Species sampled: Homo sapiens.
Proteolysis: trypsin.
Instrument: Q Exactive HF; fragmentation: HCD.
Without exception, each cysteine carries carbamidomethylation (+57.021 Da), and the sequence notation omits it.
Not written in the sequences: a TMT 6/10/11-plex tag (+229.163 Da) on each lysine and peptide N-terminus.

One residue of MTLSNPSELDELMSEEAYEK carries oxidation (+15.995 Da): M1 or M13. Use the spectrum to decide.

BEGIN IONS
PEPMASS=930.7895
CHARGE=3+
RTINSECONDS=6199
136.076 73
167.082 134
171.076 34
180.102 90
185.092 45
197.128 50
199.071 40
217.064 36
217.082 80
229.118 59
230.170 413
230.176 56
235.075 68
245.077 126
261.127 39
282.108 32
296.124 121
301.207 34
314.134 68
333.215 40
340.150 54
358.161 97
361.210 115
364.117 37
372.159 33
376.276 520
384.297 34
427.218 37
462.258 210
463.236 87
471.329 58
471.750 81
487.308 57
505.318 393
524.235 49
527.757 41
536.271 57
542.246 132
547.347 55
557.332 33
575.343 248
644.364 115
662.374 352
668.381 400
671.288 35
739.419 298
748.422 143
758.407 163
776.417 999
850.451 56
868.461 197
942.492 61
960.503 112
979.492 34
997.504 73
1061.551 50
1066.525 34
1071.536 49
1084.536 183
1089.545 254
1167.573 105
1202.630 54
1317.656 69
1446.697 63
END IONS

The signal assigned to b4 at 662.374, b5 at 776.417 and b8 at 1089.545 is compatible with M13 and not with M1. The residue carrying it is M13: MTLSNPSELDELM[Oxidation]SEEAYEK.

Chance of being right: 99%
Annotation: y1 at 376.276, y2 at 505.318, y3 at 668.381, y4 at 739.419, y5 at 868.461, y6 at 997.504, y7 at 1084.536, b1 at 361.210, b2 at 462.258, b3 at 575.343, b4 at 662.374, b5 at 776.417, b7 at 960.503, b8 at 1089.545, b9 at 1202.630, b10 at 1317.656, b11 at 1446.697, y2-H2O at 487.308, y5-H2O at 850.451, y6-H2O at 979.492, y7-H2O at 1066.525, y8-CH4SO at 1167.573, b3-H2O at 557.332, b4-H2O at 644.364, b5-H2O at 758.407, b7-H2O at 942.492, b8-H2O at 1071.536, a1 at 333.215, a3 at 547.347, a5 at 748.422, a8 at 1061.551, int PS-H2O at 167.082, int PS at 185.092, int SE-H2O at 199.071, int M[Oxidation]S-H2O at 217.064, int SE at 217.082, int LD at 229.118, int M[Oxidation]S at 235.075, int DE at 245.077, int LM[Oxidation] at 261.127, int PSE-H2O at 296.124, int PSE at 314.134, int ELD-H2O at 340.150, int ELD at 358.161, int M[Oxidation]SE at 364.117, int PSEL at 427.218, int PSELD at 542.246, int PSELDE at 671.288, imm. Y at 136.076, cleaved tag at 230.170